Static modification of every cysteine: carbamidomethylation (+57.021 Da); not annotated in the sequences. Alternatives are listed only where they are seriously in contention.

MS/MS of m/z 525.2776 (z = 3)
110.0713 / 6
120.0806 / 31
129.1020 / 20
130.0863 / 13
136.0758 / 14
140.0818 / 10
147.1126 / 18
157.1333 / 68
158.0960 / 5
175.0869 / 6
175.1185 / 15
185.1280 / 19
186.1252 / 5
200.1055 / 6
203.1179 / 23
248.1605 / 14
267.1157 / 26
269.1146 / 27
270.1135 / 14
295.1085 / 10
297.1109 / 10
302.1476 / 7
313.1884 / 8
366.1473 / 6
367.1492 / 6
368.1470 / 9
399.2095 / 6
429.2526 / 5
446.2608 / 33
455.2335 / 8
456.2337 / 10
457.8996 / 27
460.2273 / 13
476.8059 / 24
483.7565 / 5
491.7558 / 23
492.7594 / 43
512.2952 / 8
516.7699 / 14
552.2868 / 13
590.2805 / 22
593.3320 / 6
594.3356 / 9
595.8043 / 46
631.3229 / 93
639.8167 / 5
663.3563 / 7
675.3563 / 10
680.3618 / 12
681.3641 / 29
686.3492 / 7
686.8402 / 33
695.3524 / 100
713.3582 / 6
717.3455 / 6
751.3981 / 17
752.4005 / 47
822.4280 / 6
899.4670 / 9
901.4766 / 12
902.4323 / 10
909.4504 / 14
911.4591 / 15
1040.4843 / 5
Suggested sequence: ALQASALNAW(diox)RGQR - 85%
Molecular formula: C66H108N24O21 | Calculated monoisotopic mass: 1572.8121 Da | Mass error: -0.7 ppm | Explained intensity: 38% | Bond coverage: 7 of 13 | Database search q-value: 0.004 | Neutral mass: 1572.811 Da
Assignments:
110.0713 / 6 "unknown"
120.0806 / 31 "unknown"
129.1020 / 20 "unknown"
130.0863 / 13 "unknown"
136.0758 / 14 "unknown"
140.0818 / 10 "unknown"
147.1126 / 18 "unknown"
157.1333 / 68 "a2"
158.0960 / 5 "unknown"
175.0869 / 6 "unknown"
175.1185 / 15 "y1"
185.1280 / 19 "b2"
186.1252 / 5 "unknown"
200.1055 / 6 "unknown"
203.1179 / 23 "unknown"
248.1605 / 14 "unknown"
267.1157 / 26 "unknown"
269.1146 / 27 "unknown"
270.1135 / 14 "unknown"
295.1085 / 10 "unknown"
297.1109 / 10 "unknown"
302.1476 / 7 "unknown"
313.1884 / 8 "b3"
366.1473 / 6 "unknown"
367.1492 / 6 "unknown"
368.1470 / 9 "unknown"
399.2095 / 6 "unknown"
429.2526 / 5 "unknown"
446.2608 / 33 "unknown"
455.2335 / 8 "unknown"
456.2337 / 10 "unknown"
457.8996 / 27 "unknown"
460.2273 / 13 "y7++"
476.8059 / 24 "unknown"
483.7565 / 5 "unknown"
491.7558 / 23 "unknown"
492.7594 / 43 "unknown"
512.2952 / 8 "unknown"
516.7699 / 14 "y8++"
552.2868 / 13 "y9++"
590.2805 / 22 "unknown"
593.3320 / 6 "unknown"
594.3356 / 9 "unknown"
595.8043 / 46 "y10++"
631.3229 / 93 "y11++"
639.8167 / 5 "unknown"
663.3563 / 7 "unknown"
675.3563 / 10 "unknown"
680.3618 / 12 "unknown"
681.3641 / 29 "unknown"
686.3492 / 7 "y12-H2O++"
686.8402 / 33 "y12-NH3++"
695.3524 / 100 "y12++"
713.3582 / 6 "unknown"
717.3455 / 6 "y5-NH3"
751.3981 / 17 "unknown"
752.4005 / 47 "unknown"
822.4280 / 6 "unknown"
899.4670 / 9 "unknown"
901.4766 / 12 "unknown"
902.4323 / 10 "unknown"
909.4504 / 14 "unknown"
911.4591 / 15 "unknown"
1040.4843 / 5 "unknown"

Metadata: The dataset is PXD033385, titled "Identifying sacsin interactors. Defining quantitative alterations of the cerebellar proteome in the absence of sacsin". Species listed for the study: Homo sapiens and Mus musculus. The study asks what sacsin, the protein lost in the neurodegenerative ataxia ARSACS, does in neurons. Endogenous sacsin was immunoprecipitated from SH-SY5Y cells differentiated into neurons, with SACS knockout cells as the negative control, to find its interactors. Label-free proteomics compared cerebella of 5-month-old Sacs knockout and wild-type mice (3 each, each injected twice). Sample details: strain: C57BL/6; material: cerebellum; genotype: Sacs knockout; extract: whole tissue lysate (8 M urea); method: Orbitrap Exploris 480. Proteins were subjected to digestion with trypsin. The peptide ions were fragmented by HCD.